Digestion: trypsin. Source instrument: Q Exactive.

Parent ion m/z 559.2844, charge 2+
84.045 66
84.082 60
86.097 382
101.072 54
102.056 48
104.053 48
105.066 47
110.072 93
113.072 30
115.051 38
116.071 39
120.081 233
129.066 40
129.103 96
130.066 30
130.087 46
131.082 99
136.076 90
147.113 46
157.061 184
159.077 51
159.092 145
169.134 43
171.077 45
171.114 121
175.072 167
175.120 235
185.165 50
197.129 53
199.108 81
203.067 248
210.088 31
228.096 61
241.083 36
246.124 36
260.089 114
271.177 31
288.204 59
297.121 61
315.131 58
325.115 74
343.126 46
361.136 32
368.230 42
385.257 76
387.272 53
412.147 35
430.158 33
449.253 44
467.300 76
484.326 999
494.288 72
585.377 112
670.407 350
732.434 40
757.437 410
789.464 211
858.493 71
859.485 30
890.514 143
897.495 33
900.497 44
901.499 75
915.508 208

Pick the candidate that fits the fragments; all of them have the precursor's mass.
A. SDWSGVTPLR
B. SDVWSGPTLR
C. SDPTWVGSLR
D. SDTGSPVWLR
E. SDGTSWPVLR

SDGTSWPVLR, choice E.

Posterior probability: 0.99
Peak labels: 175.120 (y1+), 288.204 (y2+), 387.272 (y3+), 484.326 (y4+), 670.407 (y5+), 757.437 (y6+), 858.493 (y7+), 915.508 (y8+), 203.067 (b2+), 260.089 (b3+), 361.136 (b4+), 271.177 (y2-NH3+), 467.300 (y4-NH3+), 897.495 (y8-H2O+), 449.253 (y8-H2O++), 343.126 (b4-H2O+), 430.158 (b5-H2O+), 175.072 (a2+), 131.082 (internal GT-CO), 159.077 (internal GT), 169.134 (internal PV-CO), 197.129 (internal PV), 86.097 (imm. L/I), 159.092 (imm. W)